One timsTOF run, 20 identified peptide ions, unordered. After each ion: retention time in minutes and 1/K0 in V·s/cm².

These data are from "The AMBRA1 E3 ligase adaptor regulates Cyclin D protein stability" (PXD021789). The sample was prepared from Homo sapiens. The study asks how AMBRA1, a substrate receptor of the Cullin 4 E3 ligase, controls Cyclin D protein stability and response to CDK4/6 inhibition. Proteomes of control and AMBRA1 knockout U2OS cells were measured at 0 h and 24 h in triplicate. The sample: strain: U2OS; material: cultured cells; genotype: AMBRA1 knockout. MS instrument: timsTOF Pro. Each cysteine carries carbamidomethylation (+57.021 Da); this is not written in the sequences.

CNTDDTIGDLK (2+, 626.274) RT 10.8 min; 1/K0 = 0.934
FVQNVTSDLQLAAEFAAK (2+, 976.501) RT 31.2 min; 1/K0 = 1.192
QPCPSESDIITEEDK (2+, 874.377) RT 14.0 min; 1/K0 = 1.112
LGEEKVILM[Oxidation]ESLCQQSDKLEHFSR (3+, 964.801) RT 29.1 min; 1/K0 = 1.029
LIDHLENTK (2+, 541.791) RT 7.5 min; 1/K0 = 0.895
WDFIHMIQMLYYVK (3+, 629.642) RT 42.7 min; 1/K0 = 0.872
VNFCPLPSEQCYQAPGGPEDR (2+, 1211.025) RT 20.9 min; 1/K0 = 1.253
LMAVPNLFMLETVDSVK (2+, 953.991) RT 36.3 min; 1/K0 = 1.156
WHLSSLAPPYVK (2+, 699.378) RT 33.2 min; 1/K0 = 1.043
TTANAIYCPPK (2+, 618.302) RT 10.9 min; 1/K0 = 0.939
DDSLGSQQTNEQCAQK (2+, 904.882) RT 5.2 min; 1/K0 = 1.086
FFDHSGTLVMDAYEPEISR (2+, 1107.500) RT 24.1 min; 1/K0 = 1.242
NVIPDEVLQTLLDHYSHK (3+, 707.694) RT 33.0 min; 1/K0 = 0.903
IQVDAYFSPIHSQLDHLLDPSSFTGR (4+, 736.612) RT 33.3 min; 1/K0 = 0.981
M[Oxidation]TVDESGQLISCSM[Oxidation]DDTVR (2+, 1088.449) RT 15.8 min; 1/K0 = 1.198
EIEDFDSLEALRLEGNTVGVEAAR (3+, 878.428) RT 27.3 min; 1/K0 = 1.132
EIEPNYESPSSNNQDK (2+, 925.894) RT 9.3 min; 1/K0 = 1.094
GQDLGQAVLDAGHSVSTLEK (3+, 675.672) RT 22.3 min; 1/K0 = 0.930
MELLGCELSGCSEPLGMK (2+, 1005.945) RT 25.5 min; 1/K0 = 1.170
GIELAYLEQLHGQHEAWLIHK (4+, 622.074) RT 25.3 min; 1/K0 = 0.857